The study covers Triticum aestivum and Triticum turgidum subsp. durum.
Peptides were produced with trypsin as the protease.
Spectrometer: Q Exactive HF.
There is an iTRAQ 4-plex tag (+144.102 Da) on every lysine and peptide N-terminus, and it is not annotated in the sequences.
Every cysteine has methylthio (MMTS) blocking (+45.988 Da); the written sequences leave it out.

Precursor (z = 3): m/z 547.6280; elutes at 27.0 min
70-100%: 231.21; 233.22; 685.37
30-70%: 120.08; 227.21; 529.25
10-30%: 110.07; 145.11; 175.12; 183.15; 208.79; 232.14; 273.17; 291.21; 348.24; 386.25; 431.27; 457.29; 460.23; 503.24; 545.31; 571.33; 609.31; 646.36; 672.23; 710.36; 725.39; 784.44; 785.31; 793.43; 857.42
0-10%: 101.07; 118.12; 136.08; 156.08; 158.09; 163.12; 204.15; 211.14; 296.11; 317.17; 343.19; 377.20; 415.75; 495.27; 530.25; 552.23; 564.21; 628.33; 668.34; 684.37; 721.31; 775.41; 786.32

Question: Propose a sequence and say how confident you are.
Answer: QIANNVFTNM(+15.99)GK
Probability correct: 99%

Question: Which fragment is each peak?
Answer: 101.07 immonium Q, 120.08 immonium F, 145.11 whole tag, 273.17 b1, 291.21 y1, 348.24 y2, 386.25 b2, 431.27 y3-CH4SO, 457.29 b3, 495.27 y3, 545.31 y4-CH4SO, 571.33 b4, 609.31 y4, 646.36 y5-CH4SO, 668.34 b5-NH3, 685.37 b5, 710.36 y5, 784.44 b6, 793.43 y6-CH4SO, 857.42 y6

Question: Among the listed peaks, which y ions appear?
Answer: y1, y2, y3, y4, y5 and y6.

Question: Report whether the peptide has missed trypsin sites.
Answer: No.

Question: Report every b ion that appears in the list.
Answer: b1, b2, b3, b4, b5 and b6.

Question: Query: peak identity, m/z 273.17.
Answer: That peak, m/z 273.17, is b1: the first residue (Q), charge 1+.